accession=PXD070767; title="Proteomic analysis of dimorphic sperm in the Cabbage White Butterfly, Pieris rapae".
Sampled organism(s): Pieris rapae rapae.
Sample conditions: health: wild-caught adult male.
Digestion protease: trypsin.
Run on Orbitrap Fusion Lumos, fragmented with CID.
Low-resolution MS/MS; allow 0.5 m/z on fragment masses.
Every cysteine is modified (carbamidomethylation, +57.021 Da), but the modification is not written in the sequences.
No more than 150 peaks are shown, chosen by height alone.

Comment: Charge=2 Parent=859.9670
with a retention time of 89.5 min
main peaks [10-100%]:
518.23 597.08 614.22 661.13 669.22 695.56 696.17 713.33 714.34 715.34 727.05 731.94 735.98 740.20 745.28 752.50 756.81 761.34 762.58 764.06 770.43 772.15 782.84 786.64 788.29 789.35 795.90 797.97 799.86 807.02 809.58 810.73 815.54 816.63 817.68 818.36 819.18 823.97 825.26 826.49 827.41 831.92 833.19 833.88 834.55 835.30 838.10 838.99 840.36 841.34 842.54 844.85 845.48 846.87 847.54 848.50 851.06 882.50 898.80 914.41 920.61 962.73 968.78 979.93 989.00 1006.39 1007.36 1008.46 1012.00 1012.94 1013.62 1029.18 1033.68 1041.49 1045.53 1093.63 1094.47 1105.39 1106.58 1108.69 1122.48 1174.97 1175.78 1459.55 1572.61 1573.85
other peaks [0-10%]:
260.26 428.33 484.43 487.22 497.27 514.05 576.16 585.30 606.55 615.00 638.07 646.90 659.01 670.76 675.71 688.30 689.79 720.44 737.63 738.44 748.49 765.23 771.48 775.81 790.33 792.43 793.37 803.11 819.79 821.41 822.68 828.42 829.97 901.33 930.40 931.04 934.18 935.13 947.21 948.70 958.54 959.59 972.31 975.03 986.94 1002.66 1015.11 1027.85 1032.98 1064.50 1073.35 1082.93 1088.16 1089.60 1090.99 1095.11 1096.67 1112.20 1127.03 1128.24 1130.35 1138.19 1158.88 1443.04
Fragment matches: no assignments
First choice: not identified
Neutral mass: 1717.919 Da